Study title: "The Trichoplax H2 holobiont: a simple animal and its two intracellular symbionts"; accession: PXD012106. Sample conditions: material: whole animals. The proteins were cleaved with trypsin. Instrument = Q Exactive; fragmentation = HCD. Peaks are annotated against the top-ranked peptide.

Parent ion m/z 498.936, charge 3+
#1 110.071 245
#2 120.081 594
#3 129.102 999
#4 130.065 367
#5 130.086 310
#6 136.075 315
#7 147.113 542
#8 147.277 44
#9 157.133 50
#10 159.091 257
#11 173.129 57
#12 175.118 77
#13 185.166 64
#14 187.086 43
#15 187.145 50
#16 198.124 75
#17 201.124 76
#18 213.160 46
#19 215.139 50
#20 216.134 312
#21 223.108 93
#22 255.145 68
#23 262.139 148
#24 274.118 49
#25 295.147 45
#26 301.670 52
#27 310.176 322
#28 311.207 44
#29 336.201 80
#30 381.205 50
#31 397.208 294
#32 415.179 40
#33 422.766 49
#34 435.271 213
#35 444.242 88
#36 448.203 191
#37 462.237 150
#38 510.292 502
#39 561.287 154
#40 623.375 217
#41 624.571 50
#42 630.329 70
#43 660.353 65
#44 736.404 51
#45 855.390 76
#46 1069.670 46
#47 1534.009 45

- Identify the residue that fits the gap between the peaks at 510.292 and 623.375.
  The spacing comes out at 113.083. That corresponds to leucine or isoleucine (L/I), residue mass 113.084.

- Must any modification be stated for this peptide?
  Negative.

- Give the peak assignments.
  m/z 147.11: y1 +K
m/z 310.18: y2 +Y
m/z 397.21: y3 +S
m/z 510.29: y4 +L
m/z 623.38: y5 +I
m/z 216.13: b2 +SK
m/z 444.24: b4 +LD
m/z 630.33: b5 +W
m/z 129.10: y1-H2O
m/z 130.09: y1-NH3
m/z 198.12: b2-H2O
m/z 311.21: b3-H2O
m/z 173.13: internal-LS-CO
m/z 201.12: internal-LS
m/z 136.08: immonium Y
m/z 159.09: immonium W

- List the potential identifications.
  1. SKLDWNQILSYK, probability 0.99

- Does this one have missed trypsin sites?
  1, C-terminal to K2.

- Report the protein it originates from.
  F-actin-capping protein subunit alpha (TRIADDRAFT_23547, B3RV08, Trichoplax adhaerens), residues 270 to 281.